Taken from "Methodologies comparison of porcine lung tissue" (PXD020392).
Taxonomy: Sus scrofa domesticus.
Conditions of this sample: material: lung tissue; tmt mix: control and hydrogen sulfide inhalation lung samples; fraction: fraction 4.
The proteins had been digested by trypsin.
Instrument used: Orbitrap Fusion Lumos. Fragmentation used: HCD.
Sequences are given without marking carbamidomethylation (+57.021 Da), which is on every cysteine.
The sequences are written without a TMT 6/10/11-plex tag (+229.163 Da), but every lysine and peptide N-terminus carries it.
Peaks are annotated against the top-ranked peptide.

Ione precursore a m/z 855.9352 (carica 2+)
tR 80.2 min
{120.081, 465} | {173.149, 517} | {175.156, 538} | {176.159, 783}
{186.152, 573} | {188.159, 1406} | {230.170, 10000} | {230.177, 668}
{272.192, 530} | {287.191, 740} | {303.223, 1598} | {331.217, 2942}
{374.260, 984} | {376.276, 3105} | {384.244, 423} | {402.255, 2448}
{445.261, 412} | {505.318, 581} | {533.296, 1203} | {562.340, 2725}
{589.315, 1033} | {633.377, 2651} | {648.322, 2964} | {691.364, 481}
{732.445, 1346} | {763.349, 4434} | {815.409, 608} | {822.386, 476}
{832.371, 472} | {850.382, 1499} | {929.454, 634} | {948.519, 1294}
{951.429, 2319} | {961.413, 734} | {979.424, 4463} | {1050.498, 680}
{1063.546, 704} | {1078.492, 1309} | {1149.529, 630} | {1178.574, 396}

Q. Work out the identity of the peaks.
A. y1 +K at 376.276 | y2 +E at 505.318 | y3 +G at 562.340 | y4 +A at 633.377 | y5 +V at 732.445 | y7 +SE at 948.519 | y8 +D at 1063.546 | y9 +D at 1178.574 | b1 +T at 331.217 | b2 +A at 402.255 | b3 +M at 533.296 | b4 +D at 648.322 | b5 +D at 763.349 | b6 +S at 850.382 | b7 +E at 979.424 | b8 +V at 1078.492 | b9 +A at 1149.529 | b2-H2O at 384.244 | b6-H2O at 832.371 | b7-H2O at 961.413 | a1 at 303.223 | a2 at 374.260 | a6 at 822.386 | a7 at 951.429 | a8 at 1050.498 | whole tag at 230.170

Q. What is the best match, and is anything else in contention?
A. TAMDDSEVAGEK
Est. probability: 0.99
Close rivals: none found

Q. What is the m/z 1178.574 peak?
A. At m/z 1178.574: y9, corresponding to the last 9 residues (DDSEVAGEK), charge 1+.

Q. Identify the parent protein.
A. MICOS complex subunit MIC60 (A0A481C5P1), residues 258 to 269 (shared; other genes: 16).

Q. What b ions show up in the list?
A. b1, b2, b3, b4, b5, b6, b7, b8 and b9.